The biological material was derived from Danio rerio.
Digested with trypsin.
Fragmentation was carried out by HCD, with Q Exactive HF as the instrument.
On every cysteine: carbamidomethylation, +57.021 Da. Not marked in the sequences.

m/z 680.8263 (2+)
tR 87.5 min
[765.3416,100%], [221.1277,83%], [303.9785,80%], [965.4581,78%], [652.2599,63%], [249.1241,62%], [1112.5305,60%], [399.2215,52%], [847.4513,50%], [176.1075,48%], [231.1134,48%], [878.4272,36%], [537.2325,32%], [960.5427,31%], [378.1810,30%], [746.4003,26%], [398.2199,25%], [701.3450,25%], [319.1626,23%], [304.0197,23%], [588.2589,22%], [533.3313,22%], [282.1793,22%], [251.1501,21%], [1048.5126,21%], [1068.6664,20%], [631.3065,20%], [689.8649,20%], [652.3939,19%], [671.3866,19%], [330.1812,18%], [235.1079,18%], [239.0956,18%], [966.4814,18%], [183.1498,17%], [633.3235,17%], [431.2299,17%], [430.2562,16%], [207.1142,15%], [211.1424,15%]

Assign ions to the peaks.
207.1142 [FS-CO internal], 221.1277 [a2], 231.1134 [b2-H2O], 235.1079 [FS internal], 249.1241 [b2], 319.1626 [y3], 378.1810 [b3-H2O], 537.2325 [y5], 588.2589 [y6-CH4SO], 652.2599 [y6], 701.3450 [y7-CH4SO], 765.3416 [y7], 878.4272 [y8], 965.4581 [y9], 1112.5305 [y10]

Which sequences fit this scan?
FTFSLLDAM(ox)N(deam)GK
P(correct): 90%

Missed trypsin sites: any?
Zero missed sites.